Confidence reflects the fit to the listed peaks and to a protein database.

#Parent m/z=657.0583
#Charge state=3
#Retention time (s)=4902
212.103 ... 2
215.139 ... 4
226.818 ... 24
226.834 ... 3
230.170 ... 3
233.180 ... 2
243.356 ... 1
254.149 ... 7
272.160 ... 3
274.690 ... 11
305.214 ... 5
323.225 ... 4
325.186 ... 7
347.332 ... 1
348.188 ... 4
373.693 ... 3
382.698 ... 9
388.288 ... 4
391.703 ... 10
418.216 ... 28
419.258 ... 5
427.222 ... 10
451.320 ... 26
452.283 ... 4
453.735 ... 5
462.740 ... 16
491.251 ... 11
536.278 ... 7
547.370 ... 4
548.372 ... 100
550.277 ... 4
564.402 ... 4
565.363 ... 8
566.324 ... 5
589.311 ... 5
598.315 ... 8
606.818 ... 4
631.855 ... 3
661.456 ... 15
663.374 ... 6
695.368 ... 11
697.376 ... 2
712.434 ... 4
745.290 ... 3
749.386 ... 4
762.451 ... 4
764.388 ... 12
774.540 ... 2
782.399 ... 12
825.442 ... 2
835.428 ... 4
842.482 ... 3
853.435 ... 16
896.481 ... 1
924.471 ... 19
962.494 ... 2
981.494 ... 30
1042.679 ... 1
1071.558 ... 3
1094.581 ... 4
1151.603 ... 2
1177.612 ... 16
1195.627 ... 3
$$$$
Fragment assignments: 451.320 = y_1, 548.372 = y_2, 274.690 = y_2++, 661.456 = y_3, 774.540 = y_4, 419.258 = b_1, 566.324 = b_2, 695.368 = b_3, 782.399 = b_4, 853.435 = b_5, 924.471 = b_6, 981.494 = b_7, 1094.581 = b_8, 1195.627 = b_9, 764.388 = b_4-H2O, 835.428 = b_5-H2O, 1177.612 = b_9-H2O, 825.442 = a_5, 896.481 = a_6, 215.139 = internal LT, 254.149 = internal GLT-H2O, 272.160 = internal GLT, 305.214 = cleaved tag
Peptide candidates:
- [+304.2071]-NFESAAGLTIIPK[+304.2071], 99%
Error: -0.5 ppm; Explained intensity: 58%; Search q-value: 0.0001; Protein match: ABC-type Dipeptide transport protein, periplasmic (dppA, Q6MQU9); Location: 160-172; Neutral mass: 1968.153 Da; Order not shown by the fragments: none

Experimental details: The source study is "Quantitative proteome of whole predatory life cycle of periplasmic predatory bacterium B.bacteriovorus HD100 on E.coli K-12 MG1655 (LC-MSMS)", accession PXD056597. The sample was obtained from Bdellovibrio bacteriovorus HD100. The sample: strain: HD100 and K-12 MG1655; material: cell pellet; genotype: wild type; medium: Ca/HEPES buffer. The proteins were cleaved with trypsin. Spectra were acquired on Orbitrap Fusion Lumos.